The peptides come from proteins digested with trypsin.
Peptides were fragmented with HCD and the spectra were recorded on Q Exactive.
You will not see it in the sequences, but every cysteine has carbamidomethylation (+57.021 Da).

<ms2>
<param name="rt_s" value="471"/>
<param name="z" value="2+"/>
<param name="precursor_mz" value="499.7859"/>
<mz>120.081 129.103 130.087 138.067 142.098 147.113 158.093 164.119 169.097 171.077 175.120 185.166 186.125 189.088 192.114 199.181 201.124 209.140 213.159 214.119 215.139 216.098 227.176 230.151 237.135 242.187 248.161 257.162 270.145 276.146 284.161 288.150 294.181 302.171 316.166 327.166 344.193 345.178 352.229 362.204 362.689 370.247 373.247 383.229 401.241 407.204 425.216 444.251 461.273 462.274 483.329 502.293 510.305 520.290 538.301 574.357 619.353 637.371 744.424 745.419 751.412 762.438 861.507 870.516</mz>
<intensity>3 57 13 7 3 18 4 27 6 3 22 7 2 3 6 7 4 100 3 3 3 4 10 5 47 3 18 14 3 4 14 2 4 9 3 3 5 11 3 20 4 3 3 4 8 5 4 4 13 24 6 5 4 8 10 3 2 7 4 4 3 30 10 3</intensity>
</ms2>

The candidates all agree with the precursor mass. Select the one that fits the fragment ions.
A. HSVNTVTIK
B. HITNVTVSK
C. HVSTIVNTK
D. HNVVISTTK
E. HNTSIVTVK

Answer C: HVSTIVNTK. The counts of b and y ions that match are 2 for A, 2 for B, 12 for C, 4 for D and 2 for E.

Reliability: 99%
Matched peaks:
y1-H2O 129.103
y1-NH3 130.087
y1 147.113
ST-H2O internal 171.077
IV-CO internal 185.166
VN-CO internal 186.125
ST internal 189.088
a2 209.140
IV internal 213.159
VN internal 214.119
TI internal 215.139
NT internal 216.098
y2-H2O 230.151
b2 237.135
y2 248.161
STI-H2O internal 284.161
STI internal 302.171
y3-H2O 344.193
y3-NH3 345.178
y3 362.204
VSTI internal 401.241
b4-H2O 407.204
b4 425.216
y4-NH3 444.251
y4 461.273
a5 510.305
b5-H2O 520.290
b5 538.301
y5 574.357
b6-H2O 619.353
b6 637.371
y7-H2O 744.424
y7-NH3 745.419
b7 751.412
y7 762.438
y8 861.507